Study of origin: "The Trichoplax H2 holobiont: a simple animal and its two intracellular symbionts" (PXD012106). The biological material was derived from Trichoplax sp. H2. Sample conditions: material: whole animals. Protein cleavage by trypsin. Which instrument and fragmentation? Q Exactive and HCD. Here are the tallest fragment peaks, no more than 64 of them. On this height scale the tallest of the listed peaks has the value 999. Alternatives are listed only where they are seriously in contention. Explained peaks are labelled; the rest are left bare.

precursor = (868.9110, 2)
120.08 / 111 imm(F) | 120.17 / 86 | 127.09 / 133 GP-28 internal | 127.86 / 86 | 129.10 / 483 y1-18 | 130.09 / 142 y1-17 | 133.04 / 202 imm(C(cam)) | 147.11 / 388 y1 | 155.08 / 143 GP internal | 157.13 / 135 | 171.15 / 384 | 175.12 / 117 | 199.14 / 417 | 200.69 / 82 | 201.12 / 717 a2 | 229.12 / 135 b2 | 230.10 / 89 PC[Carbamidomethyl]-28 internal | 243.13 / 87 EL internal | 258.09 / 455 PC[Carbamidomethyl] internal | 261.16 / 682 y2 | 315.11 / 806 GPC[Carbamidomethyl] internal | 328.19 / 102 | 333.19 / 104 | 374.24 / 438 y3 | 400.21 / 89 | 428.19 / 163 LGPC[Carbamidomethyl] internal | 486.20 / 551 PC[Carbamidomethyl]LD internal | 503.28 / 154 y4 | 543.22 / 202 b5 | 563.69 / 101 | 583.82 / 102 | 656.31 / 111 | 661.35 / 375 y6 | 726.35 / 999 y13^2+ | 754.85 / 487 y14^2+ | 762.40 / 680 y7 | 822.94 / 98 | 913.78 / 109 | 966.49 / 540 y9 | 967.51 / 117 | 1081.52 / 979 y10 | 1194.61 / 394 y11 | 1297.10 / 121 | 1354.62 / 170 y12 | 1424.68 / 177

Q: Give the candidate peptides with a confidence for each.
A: DLGPC[Carbamidomethyl]LDGFTSAELNK (near certain)

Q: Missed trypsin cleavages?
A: Missed cleavages: none.